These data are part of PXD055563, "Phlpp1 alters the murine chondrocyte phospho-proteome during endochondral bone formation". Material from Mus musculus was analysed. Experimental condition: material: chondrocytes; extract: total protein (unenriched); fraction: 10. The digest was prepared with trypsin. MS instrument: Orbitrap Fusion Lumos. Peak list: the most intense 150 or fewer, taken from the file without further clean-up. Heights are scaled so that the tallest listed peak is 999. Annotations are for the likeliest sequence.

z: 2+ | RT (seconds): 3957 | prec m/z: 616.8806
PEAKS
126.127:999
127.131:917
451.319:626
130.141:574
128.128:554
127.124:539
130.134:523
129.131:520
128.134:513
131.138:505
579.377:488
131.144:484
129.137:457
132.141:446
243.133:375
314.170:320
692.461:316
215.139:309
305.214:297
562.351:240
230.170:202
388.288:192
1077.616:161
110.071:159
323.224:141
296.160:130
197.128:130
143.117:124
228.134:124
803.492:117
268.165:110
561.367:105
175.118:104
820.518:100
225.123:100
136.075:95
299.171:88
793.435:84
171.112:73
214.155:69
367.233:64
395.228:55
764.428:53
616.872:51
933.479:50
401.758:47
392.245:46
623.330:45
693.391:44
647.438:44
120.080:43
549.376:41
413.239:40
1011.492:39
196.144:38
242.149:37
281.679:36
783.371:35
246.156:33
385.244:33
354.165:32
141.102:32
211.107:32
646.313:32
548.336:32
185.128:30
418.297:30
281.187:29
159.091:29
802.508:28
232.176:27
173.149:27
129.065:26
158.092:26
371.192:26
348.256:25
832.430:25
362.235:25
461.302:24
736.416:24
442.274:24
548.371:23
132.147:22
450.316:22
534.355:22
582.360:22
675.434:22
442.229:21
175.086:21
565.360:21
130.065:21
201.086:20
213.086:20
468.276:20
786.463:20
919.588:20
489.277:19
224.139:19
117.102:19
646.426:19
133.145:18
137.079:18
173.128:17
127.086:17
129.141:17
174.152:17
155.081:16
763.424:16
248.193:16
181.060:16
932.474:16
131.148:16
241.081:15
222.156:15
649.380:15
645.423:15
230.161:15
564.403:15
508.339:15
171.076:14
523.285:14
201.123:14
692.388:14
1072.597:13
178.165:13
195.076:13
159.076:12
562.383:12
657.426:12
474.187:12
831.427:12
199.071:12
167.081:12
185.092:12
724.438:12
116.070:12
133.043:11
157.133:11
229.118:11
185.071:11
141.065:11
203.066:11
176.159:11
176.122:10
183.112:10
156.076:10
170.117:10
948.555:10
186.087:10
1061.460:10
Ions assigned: [(126.127, "tag reporter"), (127.124, "tag reporter"), (127.131, "tag reporter"), (128.128, "tag reporter"), (128.134, "tag reporter"), (129.131, "tag reporter"), (129.137, "tag reporter"), (129.141, "tag reporter"), (130.134, "tag reporter"), (130.141, "tag reporter"), (131.138, "tag reporter"), (131.144, "tag reporter"), (131.148, "tag reporter"), (132.141, "tag reporter"), (132.147, "tag reporter"), (133.145, "tag reporter"), (143.117, "internal AV-CO"), (157.133, "internal LA-CO"), (171.112, "internal AV"), (185.128, "internal LA"), (214.155, "internal QI-CO"), (215.139, "a2"), (225.123, "b2-H2O"), (228.134, "internal VQ"), (242.149, "internal QI"), (243.133, "b2"), (296.160, "b3-H2O"), (299.171, "internal AVQ"), (305.214, "tag ion"), (314.170, "b3"), (385.244, "a4"), (395.228, "b4-H2O"), (413.239, "b4"), (451.319, "y1"), (523.285, "b5-H2O"), (561.367, "y2-H2O"), (562.351, "y2-NH3"), (579.377, "y2"), (675.434, "y3-NH3"), (692.461, "y3"), (764.428, "b7-H2O"), (802.508, "y4-H2O"), (803.492, "y4-NH3"), (820.518, "y4"), (919.588, "y5")]
Peptide matches: {"ELAVQIQK(tmtpro)": 0.99}
Modified residues: a TMTpro tag on K8; Molecular formula: C49[13C]7H98N12[15N]2O16; Theoretical neutral mass: 1231.7461 Da; Precursor mass error: +0.5 ppm; Share of listed intensity explained: 77%; Neutral mass: 1231.747 Da; Stretches of unproven order: E1-L2